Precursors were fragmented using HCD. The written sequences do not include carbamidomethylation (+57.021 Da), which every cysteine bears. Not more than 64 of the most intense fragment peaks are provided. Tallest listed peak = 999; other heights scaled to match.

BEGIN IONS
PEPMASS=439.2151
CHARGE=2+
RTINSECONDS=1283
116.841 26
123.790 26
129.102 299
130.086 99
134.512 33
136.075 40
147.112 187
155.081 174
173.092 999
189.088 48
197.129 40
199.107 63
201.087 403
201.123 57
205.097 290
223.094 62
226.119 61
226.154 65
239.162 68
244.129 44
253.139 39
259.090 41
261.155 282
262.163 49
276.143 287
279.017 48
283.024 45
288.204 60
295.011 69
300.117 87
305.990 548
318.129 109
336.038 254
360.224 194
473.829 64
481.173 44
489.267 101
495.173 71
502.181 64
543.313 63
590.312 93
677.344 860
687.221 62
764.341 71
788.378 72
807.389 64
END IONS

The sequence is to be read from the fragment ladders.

Converting the precursor at m/z 439.2151 (2+) to neutral mass gives 876.416 Da.

y series, read from the C-terminus, starting from water plus a proton (19.018):
y1 147.112: +128.094 = K
y2 261.155: +114.043 = N
y3 360.224: +99.069 = V
y4 489.267: +129.043 = E
y5 590.312: +101.045 = T
y6 677.344: +87.032 = S
From the last y ion up to MH+: 200.08 = tentatively A + E, order unknown

Partial sequence: [200.08 Da]STEVNK.

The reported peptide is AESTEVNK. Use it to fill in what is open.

AE accounts for the 200.08 gap (calc. 200.080).
Peptide mass: 876.419 Da (calculated).

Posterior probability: 99%
Fragment assignments: 147.112 is y1, 261.155 is y2, 360.224 is y3, 489.267 is y4, 590.312 is y5, 677.344 is y6, 201.087 is b2, 129.102 is y1-H2O, 130.086 is y1-NH3, 244.129 is y2-NH3, 788.378 is y7-H2O, 173.092 is a2, 189.088 is int. ST, 300.117 is int. EST-H2O, 318.129 is int. EST